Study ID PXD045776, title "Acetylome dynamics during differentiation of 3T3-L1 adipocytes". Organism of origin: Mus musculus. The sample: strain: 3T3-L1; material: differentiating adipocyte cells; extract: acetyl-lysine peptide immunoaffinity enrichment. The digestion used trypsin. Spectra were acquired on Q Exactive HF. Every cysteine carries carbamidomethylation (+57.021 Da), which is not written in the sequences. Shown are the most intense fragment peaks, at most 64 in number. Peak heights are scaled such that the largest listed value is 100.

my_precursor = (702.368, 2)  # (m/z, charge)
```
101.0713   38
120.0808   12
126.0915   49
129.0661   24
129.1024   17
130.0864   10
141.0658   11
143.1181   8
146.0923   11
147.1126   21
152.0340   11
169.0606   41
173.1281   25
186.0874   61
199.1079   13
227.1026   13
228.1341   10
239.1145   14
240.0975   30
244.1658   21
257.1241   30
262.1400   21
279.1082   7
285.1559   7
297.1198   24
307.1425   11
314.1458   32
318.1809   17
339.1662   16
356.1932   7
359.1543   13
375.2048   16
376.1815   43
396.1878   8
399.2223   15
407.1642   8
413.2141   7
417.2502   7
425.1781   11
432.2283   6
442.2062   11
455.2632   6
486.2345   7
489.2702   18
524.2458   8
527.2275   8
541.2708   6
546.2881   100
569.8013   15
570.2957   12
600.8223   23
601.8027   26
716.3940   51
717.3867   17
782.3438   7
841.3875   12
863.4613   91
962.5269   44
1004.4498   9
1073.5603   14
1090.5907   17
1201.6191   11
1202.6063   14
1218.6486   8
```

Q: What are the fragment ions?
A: 147.1126: y1 +K, 262.1400: y2 +D, 376.1815: y3 +N, 489.2702: y4 +L, 546.2881: y5 +G, 716.3940: y6 +K[Acetyl], 863.4613: y7 +F, 962.5269: y8 +V, 1090.5907: y9 +Q, 1218.6486: y10 +Q, 186.0874: b2 +GQ, 314.1458: b3 +Q, 442.2062: b4 +Q, 541.2708: b5 +V, 129.1024: y1-H2O, 130.0864: y1-NH3, 359.1543: y3-NH3, 1073.5603: y9-NH3, 1201.6191: y10-NH3, 600.8223: y10-H2O 2+, 169.0606: b2-NH3, 297.1198: b3-NH3, 425.1781: b4-NH3, 524.2458: b5-NH3, 228.1341: int QV, 257.1241: int QQ, 285.1559: int GLN, 318.1809: int FK[Acetyl], 356.1932: int QQV, 375.2048: int QVF, 417.2502: int VFK[Acetyl], 455.2632: int K[Acetyl]GLN, 101.0713: imm(Q), 120.0808: imm(F), 126.0915: imm(K(ac)-NH3), 143.1181: imm(K(ac))

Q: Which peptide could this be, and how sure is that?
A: GQQQVFK[Acetyl]GLNDK (confidence 0.99)

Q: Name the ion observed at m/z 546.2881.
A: The annotation at m/z 546.2881 is y5, which stands for the last 5 residues (GLNDK), charge 1+.

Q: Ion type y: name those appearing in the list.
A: y1, y2, y3, y4, y5, y6, y7, y8, y9 and y10.